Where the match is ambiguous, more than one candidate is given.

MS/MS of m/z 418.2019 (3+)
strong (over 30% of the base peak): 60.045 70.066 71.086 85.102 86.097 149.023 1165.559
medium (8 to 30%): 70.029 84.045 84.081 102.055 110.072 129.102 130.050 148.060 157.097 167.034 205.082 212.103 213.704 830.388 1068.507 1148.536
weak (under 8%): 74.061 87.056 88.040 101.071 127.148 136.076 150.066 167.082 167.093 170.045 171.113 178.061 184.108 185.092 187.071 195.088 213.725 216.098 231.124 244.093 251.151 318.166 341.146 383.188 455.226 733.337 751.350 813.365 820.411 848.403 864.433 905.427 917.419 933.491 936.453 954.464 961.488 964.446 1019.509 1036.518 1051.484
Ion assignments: {"148.060": "y1", "205.082": "y2", "318.166": "y3", "455.226": "y4", "954.464": "y8", "1068.507": "y9", "1165.559": "y10", "185.092": "b2", "130.050": "y1-18", "187.071": "y2-18", "936.453": "y8-18", "1051.484": "y9-17", "1148.536": "y10-17", "167.082": "b2-18", "917.419": "b8-18", "60.045": "a1", "157.097": "a2", "171.113": "internal IG", "184.108": "internal PN-28", "212.103": "internal PN", "216.098": "internal NE-28", "244.093": "internal NE", "251.151": "internal HI", "341.146": "internal PNE", "70.066": "imm. P", "84.045": "imm. E-18", "84.081": "imm. K-17", "86.097": "imm. L/I", "87.056": "imm. N", "101.071": "imm. Q", "102.055": "imm. E", "110.072": "imm. H"}
Best match: SPNEQNKHIGE
Confidence in the match: 0.99
Theoretical neutral mass: 1251.5844 Da; Error: -0.4 ppm; Intensity explained: 52%; Bond coverage: 7 of 10; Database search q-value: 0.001; Source protein: Glutamyl endopeptidase (sspA, P0C1U8); Protein positions: 168-178; Neutral mass: 1251.584 Da; Specificity: one end was not made by the enzyme

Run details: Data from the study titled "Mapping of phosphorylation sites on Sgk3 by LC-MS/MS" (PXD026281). The material is from Homo sapiens. Experimental condition: strain: Sf9 insect cells (expression host); material: purified recombinant Sgk3 protein; extract: GluC digest. Digest: Glu-C. Analysis was carried out on Q Exactive. These are deconvoluted peaks, so an ion of higher charge, the precursor included, can appear at its 1+ m/z.